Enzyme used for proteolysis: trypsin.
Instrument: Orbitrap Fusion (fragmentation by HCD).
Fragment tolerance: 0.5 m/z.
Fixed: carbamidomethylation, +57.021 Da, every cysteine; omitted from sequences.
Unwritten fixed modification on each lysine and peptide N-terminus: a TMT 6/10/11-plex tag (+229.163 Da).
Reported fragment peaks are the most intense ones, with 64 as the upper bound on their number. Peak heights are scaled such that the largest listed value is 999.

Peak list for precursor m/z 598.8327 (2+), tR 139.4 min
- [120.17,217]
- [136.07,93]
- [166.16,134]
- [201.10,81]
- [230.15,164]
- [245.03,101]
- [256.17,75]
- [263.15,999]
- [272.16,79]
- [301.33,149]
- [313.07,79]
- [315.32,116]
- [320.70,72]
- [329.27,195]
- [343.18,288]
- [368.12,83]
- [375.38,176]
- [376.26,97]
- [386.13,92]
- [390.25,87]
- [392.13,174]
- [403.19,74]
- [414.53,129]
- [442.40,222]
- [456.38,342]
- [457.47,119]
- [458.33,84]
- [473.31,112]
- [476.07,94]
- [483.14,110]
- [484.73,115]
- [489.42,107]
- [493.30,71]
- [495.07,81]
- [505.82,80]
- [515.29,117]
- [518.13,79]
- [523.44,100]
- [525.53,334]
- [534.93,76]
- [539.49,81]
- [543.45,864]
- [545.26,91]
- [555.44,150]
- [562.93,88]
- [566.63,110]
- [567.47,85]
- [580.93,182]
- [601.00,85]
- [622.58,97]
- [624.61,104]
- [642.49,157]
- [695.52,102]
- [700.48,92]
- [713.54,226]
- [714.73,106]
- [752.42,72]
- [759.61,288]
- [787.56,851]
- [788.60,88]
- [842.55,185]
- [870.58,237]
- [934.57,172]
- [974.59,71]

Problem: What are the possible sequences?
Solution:
- LLSPFM[+15.9949]PF, 0.99

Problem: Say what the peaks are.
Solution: F immonium = 120.17; y(1) = 166.16; y(2) = 263.15; a(1) = 315.32; b(1) = 343.18; y(3)-H2O = 392.13; b(2) = 456.38; b(2) iso1 = 457.47; b(3)-H2O = 525.53; b(3) = 543.45; b(5) = 787.56; b(5) iso1 = 788.60; b(6) = 934.57